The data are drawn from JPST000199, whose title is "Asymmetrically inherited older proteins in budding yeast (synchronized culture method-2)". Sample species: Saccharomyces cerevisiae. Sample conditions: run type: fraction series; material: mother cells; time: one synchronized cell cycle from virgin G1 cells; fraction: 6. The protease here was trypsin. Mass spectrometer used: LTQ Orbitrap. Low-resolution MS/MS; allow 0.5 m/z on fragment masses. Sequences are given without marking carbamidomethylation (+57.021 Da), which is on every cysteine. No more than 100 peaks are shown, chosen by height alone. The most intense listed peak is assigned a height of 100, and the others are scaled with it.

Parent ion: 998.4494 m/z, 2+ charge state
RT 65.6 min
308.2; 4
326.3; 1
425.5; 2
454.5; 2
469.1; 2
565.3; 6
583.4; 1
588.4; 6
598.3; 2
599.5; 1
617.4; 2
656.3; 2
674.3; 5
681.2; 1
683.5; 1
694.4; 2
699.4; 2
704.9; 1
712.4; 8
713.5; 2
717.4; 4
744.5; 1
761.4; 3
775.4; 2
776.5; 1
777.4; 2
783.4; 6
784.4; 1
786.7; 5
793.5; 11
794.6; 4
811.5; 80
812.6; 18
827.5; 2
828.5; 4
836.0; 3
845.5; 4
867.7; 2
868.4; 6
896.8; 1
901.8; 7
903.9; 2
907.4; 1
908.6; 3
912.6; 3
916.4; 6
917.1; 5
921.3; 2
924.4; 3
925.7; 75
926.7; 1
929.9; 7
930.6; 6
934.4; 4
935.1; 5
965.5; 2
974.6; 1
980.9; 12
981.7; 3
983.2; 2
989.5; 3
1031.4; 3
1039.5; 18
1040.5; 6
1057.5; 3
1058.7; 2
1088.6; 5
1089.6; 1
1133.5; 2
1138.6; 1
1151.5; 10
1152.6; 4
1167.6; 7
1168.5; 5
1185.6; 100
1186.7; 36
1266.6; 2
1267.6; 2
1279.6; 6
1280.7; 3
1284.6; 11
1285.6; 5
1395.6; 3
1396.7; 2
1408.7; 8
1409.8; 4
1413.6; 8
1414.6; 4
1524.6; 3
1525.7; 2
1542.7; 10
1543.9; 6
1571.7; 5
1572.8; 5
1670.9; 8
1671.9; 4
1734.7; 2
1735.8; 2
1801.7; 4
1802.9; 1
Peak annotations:
308.2	b3-H2O
565.3	b5-H2O
588.4	y4
694.4	b6-H2O
699.4	y5-H2O
712.4	b6
713.5	b6 M+1
717.4	y5
783.4	a7
793.5	b7-H2O
794.6	b7-H2O M+1
811.5	b7
812.6	b7 M+1
827.5	y6-H2O
828.5	y6-NH3
836.0	y13++
845.5	y6
908.6	b8
925.7	b15++
929.9	y15++
965.5	b9
989.5	prec-H2O++
1031.4	y7
1088.6	y8
1089.6	y8 M+1
1151.5	b10
1152.6	b10 M+1
1167.6	y9-H2O
1185.6	y9
1186.7	y9 M+1
1279.6	b11
1280.7	b11 M+1
1284.6	y10
1285.6	y10 M+1
1408.7	b12
1409.8	b12 M+1
1413.6	y11
1414.6	y11 M+1
1524.6	y12-H2O
1542.7	y12
1543.9	y12 M+1
1571.7	b13
1572.8	b13 M+1
1670.9	y13
1671.9	y13 M+1
1734.7	b14
1735.8	b14 M+1
Rank 1: HGMKEEVPGWQEYYDK, firm, 99%
PTMs: none
Elemental formula: C90H126N22O28S
Error: +0.5 ppm
Explained intensity: 76%
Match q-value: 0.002
Species: Saccharomyces cerevisiae
Neutral mass: 1994.884 Da